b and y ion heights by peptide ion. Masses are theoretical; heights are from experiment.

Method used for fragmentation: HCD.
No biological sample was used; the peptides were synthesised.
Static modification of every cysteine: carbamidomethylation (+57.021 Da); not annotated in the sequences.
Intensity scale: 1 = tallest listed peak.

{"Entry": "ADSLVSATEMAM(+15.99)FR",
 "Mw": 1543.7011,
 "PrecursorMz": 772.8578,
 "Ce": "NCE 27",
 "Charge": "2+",
 "mass_to_charge": [175.119,187.071,274.103,322.187,387.187,469.223,486.256,540.260,671.300,745.373,800.343,901.391,972.428,1005.456,1059.460,1158.528],
 "i": [0.18,0.05,0.23,0.07,0.29,0.09,0.14,0.14,0.14,0.13,0.19,0.35,0.21,0.22,1.00,0.38],
 "ion": ["y1","b2","b3","y2","b4","y3","b5","y4","y5","b8","y6","y7","y8","b10","y9","y10"]}

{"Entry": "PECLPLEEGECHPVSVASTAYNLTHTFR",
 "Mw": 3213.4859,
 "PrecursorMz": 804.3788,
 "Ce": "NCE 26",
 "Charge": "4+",
 "mass_to_charge": [175.119,227.103,387.133,423.235,500.217,526.270,560.294,561.788,661.342,687.671,710.354,726.300,749.692,774.426,792.706,873.415,882.457,888.469,905.766,943.461,950.987,996.804,1051.532,1122.569,1188.556,1358.145,1381.686],
 "i": [0.03,0.24,0.34,0.03,0.23,0.04,0.06,0.04,0.12,0.03,0.06,0.04,0.04,0.05,0.04,0.05,0.22,0.20,1.00,0.12,0.04,0.13,0.14,0.20,0.05,0.13,0.04],
 "ion": ["y1","b2","b3","y3","b4","y8++","y4","y9++","y5","y18+++","b6","b12++","y20+++","y6","y21+++","y23+++","y16++","y7","y24+++","y25+++","y17++","y26+++","y8","y9","y21++","y24++","y12"]}

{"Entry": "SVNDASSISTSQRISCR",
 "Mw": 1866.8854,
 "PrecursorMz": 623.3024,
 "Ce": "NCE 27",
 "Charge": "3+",
 "mass_to_charge": [175.119,187.108,301.151,416.178,487.215,504.256,547.772,604.314,647.830,691.346,726.865,784.378,841.400,847.394,962.443],
 "i": [0.01,0.15,0.02,0.02,0.01,0.02,0.08,0.07,0.14,0.41,0.25,0.26,1.00,0.01,0.02],
 "ion": ["y1","b2","b3","b4","b5","y8++","y9++","y10++","y11++","y12++","y13++","y14++","y15++","b16++","b10"]}

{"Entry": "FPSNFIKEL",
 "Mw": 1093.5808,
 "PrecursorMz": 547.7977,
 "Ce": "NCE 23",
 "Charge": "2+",
 "mass_to_charge": [132.102,245.128,261.145,332.160,389.239,417.729,425.737,446.203,474.263,482.250,502.324,593.272,649.392,706.356,763.435,834.451,850.467,947.520,963.493],
 "i": [0.07,0.22,0.09,0.04,0.20,0.01,0.03,0.05,1.00,0.48,0.09,0.08,0.08,0.24,0.06,0.22,0.39,0.18,0.07],
 "ion": ["y1","b2","y2","b3","y3","b7++","y7++","b4","y8++","b8++","y4","b5","y5","b6","y6","b7","y7","y8","b8"]}